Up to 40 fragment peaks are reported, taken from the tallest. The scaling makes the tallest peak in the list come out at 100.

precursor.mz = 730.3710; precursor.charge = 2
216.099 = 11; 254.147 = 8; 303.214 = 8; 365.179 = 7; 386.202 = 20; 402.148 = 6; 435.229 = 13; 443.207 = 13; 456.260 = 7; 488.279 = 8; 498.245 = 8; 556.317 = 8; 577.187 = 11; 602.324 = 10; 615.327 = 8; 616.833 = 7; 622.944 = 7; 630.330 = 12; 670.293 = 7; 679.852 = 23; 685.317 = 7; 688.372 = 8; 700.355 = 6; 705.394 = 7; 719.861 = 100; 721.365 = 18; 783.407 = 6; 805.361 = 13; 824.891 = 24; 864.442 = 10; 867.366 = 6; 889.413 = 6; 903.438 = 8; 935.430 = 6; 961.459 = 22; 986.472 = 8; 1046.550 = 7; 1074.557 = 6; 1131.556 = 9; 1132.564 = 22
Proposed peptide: NTIGIGVEEEDRK (99%)
Mods: none; Monoisotopic mass: 1458.7314 Da; Precursor error: -2.7 ppm; Explained intensity: 23%; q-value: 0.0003; Order taken from the database: N1-T2, E8-D11, R12-K13
Interpreted peaks:
m/z 303.21: y2
m/z 805.36: y6
m/z 961.46: y8
m/z 1074.56: y9
m/z 1131.56: y10
m/z 216.10: b2
m/z 386.20: b4
m/z 556.32: b6
m/z 721.37: p-H2O 2+

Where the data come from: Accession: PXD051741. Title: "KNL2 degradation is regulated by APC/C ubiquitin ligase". In terms of species, the sample is from Arabidopsis thaliana. The protease here was trypsin. For these measurements the instrument was maXis.